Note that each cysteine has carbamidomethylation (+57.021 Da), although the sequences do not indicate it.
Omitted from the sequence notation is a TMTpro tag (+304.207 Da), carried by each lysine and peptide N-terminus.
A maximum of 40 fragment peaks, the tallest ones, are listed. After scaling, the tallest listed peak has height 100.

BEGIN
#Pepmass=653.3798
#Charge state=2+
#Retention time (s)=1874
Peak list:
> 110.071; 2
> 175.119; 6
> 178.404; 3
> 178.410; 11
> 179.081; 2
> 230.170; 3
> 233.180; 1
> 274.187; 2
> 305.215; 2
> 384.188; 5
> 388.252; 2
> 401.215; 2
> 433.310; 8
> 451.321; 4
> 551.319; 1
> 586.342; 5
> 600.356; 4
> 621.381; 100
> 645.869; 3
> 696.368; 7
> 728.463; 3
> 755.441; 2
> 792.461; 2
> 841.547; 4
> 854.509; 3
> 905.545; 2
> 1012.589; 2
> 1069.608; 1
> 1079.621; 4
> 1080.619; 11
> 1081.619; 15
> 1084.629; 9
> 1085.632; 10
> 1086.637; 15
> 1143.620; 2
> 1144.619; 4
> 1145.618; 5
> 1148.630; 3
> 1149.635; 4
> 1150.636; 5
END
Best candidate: M(ox)VLQLPER (0.85)
Modifications: oxidation on M1
Calculated mass: 1304.7447 Da
Precursor mass error: +0.3 ppm
Matched intensity: 48%
Cleavages seen: 5 of 7
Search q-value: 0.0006
Taxon: Homo sapiens
Peak labels: 621.381 [precursor-CH4SO++], 175.119 [y(1)], 384.188 [y(3)-NH3], 841.547 [b(5)-CH4SO], 728.463 [b(4)-CH4SO], 854.509 [y(7)], 792.461 [b(4)], 401.215 [y(3)], 305.215 [intact tag], 755.441 [y(6)], 905.545 [b(5)], 551.319 [b(2)]

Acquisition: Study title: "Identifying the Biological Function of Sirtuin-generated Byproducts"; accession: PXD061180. Biological source: Homo sapiens. Recorded for this sample: strain: HCT116; material: cell lysate; extract: soluble fraction after 48-58 °C heat gradient; multiplexed treatments: water control, O-acetyl-ADP-ribose, ADP-ribose, nicotinamide, NAD, AMP (1 mM each). Cleavage enzyme: trypsin. Spectra from Orbitrap Fusion Lumos, fragmentation method HCD.